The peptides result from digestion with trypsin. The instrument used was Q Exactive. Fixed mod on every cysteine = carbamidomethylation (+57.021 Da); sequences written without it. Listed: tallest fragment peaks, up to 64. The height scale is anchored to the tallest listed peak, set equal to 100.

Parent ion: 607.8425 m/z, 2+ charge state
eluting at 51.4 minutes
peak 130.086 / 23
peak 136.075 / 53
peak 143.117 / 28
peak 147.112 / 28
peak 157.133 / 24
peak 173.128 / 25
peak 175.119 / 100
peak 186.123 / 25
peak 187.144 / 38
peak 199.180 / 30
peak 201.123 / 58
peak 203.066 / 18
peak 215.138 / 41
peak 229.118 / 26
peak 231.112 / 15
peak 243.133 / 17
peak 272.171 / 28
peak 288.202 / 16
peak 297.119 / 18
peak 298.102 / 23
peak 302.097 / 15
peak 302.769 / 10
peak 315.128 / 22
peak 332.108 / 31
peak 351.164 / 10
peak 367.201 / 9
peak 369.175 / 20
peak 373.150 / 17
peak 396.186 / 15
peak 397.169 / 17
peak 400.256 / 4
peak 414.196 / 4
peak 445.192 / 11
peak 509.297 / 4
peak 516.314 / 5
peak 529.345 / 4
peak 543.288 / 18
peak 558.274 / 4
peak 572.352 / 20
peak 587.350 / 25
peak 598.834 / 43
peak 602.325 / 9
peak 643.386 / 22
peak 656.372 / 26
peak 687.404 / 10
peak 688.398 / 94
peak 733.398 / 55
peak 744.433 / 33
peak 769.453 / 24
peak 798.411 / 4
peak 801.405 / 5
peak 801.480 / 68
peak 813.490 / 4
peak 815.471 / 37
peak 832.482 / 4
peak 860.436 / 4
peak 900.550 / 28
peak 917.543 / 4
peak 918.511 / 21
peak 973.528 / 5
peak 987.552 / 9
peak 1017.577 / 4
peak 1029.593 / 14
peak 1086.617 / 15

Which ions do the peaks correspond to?
y1: 175.119
y2: 288.202
b3-H2O: 297.119
b3-NH3: 298.102
b3: 315.128
b4-H2O: 396.186
b4-NH3: 397.169
b4: 414.196
y4: 516.314
y5: 587.350
precursor-H2O^2: 598.834
y6: 688.398
y7: 801.480
y8: 900.550
y9: 1029.593
y10: 1086.617

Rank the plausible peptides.
QGEVITAEVIR
Reliability: near certain

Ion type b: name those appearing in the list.
b3 and b4.

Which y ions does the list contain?
y1, y2, y4, y5, y6, y7, y8, y9 and y10.

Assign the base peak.
The ion y1 gives the peak at m/z 175.119; it corresponds to the last residue (R), charge 1+.

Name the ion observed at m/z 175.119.
The peak at m/z 175.119 is the ion y1, which here means the last residue (R), charge 1+.